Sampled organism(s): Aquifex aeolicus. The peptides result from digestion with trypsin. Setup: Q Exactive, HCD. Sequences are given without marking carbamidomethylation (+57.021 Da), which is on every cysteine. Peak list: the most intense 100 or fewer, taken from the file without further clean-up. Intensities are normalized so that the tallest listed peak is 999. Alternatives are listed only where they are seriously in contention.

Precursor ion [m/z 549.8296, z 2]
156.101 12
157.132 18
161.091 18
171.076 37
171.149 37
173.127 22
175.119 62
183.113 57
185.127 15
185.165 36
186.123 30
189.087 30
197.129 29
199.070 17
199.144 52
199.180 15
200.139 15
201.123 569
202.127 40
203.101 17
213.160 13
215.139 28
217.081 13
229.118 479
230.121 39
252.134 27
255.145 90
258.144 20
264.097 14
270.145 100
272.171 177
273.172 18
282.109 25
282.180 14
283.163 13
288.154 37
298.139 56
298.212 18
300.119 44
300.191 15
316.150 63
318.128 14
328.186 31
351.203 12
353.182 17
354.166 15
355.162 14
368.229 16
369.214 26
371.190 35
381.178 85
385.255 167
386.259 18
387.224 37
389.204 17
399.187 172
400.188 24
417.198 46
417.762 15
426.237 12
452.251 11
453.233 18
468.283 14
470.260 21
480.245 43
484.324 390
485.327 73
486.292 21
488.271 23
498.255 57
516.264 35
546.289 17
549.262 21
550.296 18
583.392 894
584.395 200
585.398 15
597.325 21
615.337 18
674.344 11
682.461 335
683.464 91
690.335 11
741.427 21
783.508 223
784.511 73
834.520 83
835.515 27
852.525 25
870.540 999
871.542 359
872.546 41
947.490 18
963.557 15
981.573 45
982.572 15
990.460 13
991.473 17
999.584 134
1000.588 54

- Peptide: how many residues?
  Residues: 10.

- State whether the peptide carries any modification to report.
  Negative.

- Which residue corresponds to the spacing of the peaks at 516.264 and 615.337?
  The residue mass of valine (V) is 99.068, which matches the gap of 99.073.

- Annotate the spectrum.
  175.119 -> y1 | 272.171 -> y2 | 385.255 -> y3 | 484.324 -> y4 | 583.392 -> y5 | 682.461 -> y6 | 783.508 -> y7 | 870.540 -> y8 | 999.584 -> y9 | 229.118 -> b2 | 316.150 -> b3 | 417.198 -> b4 | 516.264 -> b5 | 615.337 -> b6 | 255.145 -> y2-NH3 | 368.229 -> y3-NH3 | 852.525 -> y8-H2O | 981.573 -> y9-H2O | 298.139 -> b3-H2O | 399.187 -> b4-H2O | 498.255 -> b5-H2O | 597.325 -> b6-H2O | 201.123 -> a2 | 288.154 -> a3 | 389.204 -> a4 | 488.271 -> a5 | 161.091 -> int. ST-CO | 171.076 -> int. ST-H2O | 171.149 -> int. VV-CO | 185.165 -> int. VI-CO | 189.087 -> int. ST | 199.070 -> int. ES-H2O | 199.144 -> int. VV | 213.160 -> int. VI | 217.081 -> int. ES | 282.180 -> int. TVV-H2O | 298.212 -> int. VVV | 300.119 -> int. EST-H2O | 300.191 -> int. TVV | 318.128 -> int. EST | 387.224 -> int. STVV | 202.127 -> a2 iso1 | 230.121 -> b2 iso1 | 273.172 -> y2 iso1 | 386.259 -> y3 iso1 | 400.188 -> b4-H2O iso1 | 485.327 -> y4 iso1 | 584.395 -> y5 iso1 | 585.398 -> y5 iso2 | 683.464 -> y6 iso1 | 784.511 -> y7 iso1 | 871.542 -> y8 iso1 | 872.546 -> y8 iso2 | 982.572 -> y9-H2O iso1 | 1000.588 -> y9 iso1

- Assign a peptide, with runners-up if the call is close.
  VESTVVVIPR [0.99]